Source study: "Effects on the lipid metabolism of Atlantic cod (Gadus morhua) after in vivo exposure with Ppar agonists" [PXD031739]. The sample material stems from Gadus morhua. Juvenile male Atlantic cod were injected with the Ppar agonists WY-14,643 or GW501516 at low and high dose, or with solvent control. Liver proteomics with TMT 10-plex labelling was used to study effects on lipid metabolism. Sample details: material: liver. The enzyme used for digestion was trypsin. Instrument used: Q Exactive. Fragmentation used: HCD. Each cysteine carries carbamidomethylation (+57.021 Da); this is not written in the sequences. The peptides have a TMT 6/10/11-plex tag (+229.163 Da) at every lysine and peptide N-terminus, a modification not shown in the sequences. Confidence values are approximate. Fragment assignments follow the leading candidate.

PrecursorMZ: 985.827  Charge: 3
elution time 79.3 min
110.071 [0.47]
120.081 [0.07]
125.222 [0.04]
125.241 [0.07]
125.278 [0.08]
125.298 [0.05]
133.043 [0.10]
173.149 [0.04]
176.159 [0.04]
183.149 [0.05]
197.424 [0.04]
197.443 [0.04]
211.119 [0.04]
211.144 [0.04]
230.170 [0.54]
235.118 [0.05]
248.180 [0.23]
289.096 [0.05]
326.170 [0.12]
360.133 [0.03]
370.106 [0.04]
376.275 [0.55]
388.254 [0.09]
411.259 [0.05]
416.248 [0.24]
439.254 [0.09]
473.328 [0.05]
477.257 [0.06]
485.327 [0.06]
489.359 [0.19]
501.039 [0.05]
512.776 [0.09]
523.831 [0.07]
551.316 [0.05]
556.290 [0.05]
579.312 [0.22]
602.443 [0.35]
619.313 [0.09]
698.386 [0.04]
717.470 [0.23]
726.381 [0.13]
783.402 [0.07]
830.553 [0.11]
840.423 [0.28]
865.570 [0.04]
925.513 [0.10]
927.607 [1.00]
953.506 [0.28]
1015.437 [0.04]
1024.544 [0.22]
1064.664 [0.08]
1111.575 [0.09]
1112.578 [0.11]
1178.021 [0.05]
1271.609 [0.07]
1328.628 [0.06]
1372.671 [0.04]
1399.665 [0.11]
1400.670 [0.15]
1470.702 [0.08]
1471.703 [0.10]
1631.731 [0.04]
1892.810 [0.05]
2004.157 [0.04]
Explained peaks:
y1 +K 376.275
y2 +I 489.359
y3 +L 602.443
y4 +D 717.470
y5 +L 830.553
y6 +P 927.607
y7 +H 1064.664
b1 +W 416.248
b2 +Y 579.312
b3 +F 726.381
b4 +G 783.402
b5 +G 840.423
b6 +I 953.506
b7 +A 1024.544
b8 +S 1111.575
b9 +C 1271.609
b10 +G 1328.628
b11 +A 1399.665
b12 +A 1470.702
y7-H2O^2 523.831
a1 388.254
a2 551.316
a3 698.386
a6 925.513
int(PL-CO) 183.149
int(PL) 211.144
int(HP) 235.118
int(CGA) 289.096
int(PLD) 326.170
int(CGAA) 360.133
int(PLDL) 439.254
Imm-H 110.071
Imm-F 120.081
Imm-C(cam) 133.043
whole tag 230.170
b8 13C 1112.578
b11 13C 1400.670
b12 13C 1471.703
Best match: WYFGGIASCGAACCTHPLDLIK
Assignment confidence: very high
Other candidates: none
Modified residues: only the fixed ones
Theoretical neutral mass: 2954.4647 Da
Backbone bonds with an ion: 19 of 21
Taxon: Gadus morhua
Stretches of unproven order: C13-T15